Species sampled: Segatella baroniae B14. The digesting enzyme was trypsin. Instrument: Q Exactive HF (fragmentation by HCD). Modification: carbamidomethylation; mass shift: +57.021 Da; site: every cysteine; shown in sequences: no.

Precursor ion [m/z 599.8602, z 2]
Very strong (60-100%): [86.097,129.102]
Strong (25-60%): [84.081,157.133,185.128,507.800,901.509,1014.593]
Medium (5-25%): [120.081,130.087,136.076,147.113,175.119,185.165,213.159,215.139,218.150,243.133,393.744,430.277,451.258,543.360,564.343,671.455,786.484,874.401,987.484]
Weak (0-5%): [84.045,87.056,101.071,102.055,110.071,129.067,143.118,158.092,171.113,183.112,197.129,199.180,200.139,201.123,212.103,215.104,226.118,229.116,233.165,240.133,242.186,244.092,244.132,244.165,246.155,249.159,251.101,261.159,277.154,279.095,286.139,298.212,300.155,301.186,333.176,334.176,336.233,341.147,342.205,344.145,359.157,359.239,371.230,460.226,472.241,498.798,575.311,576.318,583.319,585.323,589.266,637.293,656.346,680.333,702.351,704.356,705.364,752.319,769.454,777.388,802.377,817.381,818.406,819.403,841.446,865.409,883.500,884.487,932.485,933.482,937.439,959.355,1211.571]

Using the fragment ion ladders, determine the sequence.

The neutral mass is 1197.706 Da for the 2+ precursor at m/z 599.8602.

y ions: C-terminus first, starting mass water plus a proton (19.018):
y1 175.119: +156.101 = R
y2 246.155: +71.036 = A
y3 359.239: +113.084 = L/I
y4 430.277: +71.038 = A
y5 543.360: +113.083 = L/I
y6 671.455: +128.095 = K
y7 786.484: +115.029 = D
y8 901.509: +115.025 = D
y9 1014.593: +113.084 = L/I
The gap from the last y ion to the whole peptide (MH+) is 184.12, which corresponds to a gap that fits A + L/I (order open)

Take a proton (1.007) as the start and read the b series from the N-terminus:
b2 185.128: +184.121 = a gap that fits A + L/I (order open)
b3 298.212: +113.084 = L/I

Reading, N- to C-terminus: {184.121}LDDKLALAR (unresolved stretches are given as masses). Each L may be isoleucine.

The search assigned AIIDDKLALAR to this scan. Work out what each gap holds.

184.121 Da is AI, whose residues add up to 184.121.
The whole peptide comes to 1197.708 Da, against 1197.706 measured.

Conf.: firm, 99%
Assignments:
ion	m/z
immonium L/I	86.10
a2	157.13
y8	901.51
b2	185.13
immonium K-NH3	84.08
y9^2	507.80
y9	1014.59
y5	543.36
y4	430.28
y6	671.46
y7	786.48
y8^2	451.26
y1	175.12
y7^2	393.74
y10^2	564.34
y3	359.24
int IDD	344.15
y2	246.16
int KL	242.19
b3	298.21
y6^2	336.23
int IDDK	472.24
int DDK	359.16
y8-NH3	884.49
y8-H2O	883.50
y1-NH3	158.09
y9-H2O^2	498.80
Likely also present: LVIGDLENNGR [z=2] - b2 213.16, y4 460.23, y5 589.27, y6 702.35, y7 817.38, y8 874.40, y9 987.48